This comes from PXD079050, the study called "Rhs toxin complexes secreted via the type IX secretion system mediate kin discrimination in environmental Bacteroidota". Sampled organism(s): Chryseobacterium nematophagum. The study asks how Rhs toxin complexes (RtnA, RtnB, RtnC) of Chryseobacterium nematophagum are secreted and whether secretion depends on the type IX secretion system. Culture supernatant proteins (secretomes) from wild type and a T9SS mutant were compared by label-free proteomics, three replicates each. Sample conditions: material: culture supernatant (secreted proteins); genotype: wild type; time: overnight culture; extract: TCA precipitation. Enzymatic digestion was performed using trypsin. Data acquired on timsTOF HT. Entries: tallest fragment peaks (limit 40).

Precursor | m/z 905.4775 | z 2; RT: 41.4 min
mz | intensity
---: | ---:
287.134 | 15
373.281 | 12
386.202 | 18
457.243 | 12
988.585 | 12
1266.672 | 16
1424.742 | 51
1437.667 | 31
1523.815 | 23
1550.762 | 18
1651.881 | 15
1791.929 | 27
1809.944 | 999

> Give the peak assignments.
287.134 b3 | 373.281 y3 | 386.202 b4 | 457.243 b5 | 988.585 y8 | 1266.672 y10 | 1424.742 y12 | 1437.667 b13 | 1523.815 y13 | 1550.762 b14 | 1651.881 y14 | 1809.944 p

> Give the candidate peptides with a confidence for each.
TGQVASYDKATWELLK - very strong, 99%

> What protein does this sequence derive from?
Uncharacterized protein (D1632_11715, A0A3M7L8K2), residues 110 to 125 (not unique: other genes encoding it, 1).

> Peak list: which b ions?
b3, b4, b5, b13 and b14.

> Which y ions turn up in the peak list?
y3, y8, y10, y12, y13 and y14.

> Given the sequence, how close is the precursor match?
The theoretical value, m/z 905.4727, yields a relative error of +5.3 ppm.